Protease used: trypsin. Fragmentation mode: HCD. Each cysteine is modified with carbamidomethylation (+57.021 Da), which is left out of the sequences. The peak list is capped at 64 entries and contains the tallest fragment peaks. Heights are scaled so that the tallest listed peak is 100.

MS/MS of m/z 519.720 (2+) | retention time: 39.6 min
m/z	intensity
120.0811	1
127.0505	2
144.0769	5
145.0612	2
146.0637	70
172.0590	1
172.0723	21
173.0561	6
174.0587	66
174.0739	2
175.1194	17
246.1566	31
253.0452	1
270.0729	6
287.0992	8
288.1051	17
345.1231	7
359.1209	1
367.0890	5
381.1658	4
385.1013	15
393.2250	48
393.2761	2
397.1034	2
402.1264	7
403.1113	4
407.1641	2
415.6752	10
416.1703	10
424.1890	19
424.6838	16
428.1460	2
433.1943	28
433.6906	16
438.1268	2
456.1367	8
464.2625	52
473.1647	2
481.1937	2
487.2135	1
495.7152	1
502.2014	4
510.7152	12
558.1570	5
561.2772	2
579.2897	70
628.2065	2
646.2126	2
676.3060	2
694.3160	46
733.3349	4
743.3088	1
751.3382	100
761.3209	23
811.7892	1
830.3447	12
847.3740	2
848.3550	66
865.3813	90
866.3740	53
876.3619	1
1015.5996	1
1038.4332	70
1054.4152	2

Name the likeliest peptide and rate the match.
[Acetyl]-MNGDDAFAR
ID confidence: firm

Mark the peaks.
{"F immonium": 120.0811, "internal NG-28": 144.0769, "internal GD-28": 145.0612, "a1": 146.0637, "internal NG": 172.0723, "internal GD": 173.0561, "b1": 174.0587, "y1": 175.1194, "y2": 246.1566, "internal NGD": 287.0992, "b2": 288.1051, "b3": 345.1231, "internal GDDA": 359.1209, "y3": 393.2250, "internal NGDD": 402.1264, "y8-18^2": 424.1890, "y8-17^2": 424.6838, "y8^2": 433.1943, "y4": 464.2625, "prec-18^2": 510.7152, "y5-18": 561.2772, "y5": 579.2897, "b6-18": 628.2065, "b6": 646.2126, "y6-18": 676.3060, "y6": 694.3160, "y7-18": 733.3349, "y7": 751.3382, "y8-18": 847.3740, "y8-17": 848.3550, "y8": 865.3813, "prec": 1038.4332}

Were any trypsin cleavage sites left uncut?
There are none.